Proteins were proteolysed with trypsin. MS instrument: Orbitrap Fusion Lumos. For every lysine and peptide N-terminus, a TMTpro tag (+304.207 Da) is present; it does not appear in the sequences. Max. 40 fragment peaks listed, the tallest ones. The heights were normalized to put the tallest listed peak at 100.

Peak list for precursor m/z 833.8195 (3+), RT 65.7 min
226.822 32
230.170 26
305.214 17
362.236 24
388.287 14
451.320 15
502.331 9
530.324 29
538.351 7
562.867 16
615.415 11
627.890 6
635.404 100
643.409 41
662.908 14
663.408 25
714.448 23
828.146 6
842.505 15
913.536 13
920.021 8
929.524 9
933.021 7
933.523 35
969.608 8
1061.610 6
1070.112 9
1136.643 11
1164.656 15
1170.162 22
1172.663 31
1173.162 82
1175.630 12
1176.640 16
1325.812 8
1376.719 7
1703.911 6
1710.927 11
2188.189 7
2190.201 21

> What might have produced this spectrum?
GPAIAQAFDAEGKPSK
Confidence: confident, 99%
Runners-up: nothing close

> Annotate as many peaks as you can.
305.214 -> whole tag, 362.236 -> b1, 451.320 -> y1, 502.331 -> a3, 530.324 -> b3, 538.351 -> y2, 562.867 -> y5 2+, 615.415 -> a4, 635.404 -> y3, 643.409 -> b4, 662.908 -> y7 2+, 714.448 -> b5, 828.146 -> precursor-NH3 3+, 842.505 -> b6, 913.536 -> b7, 920.021 -> y12-H2O 2+, 933.021 -> b13 2+, 1175.630 -> b9, 1176.640 -> b9 13C

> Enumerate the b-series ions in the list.
b1, b3, b4, b5, b6, b7, b9 and b13.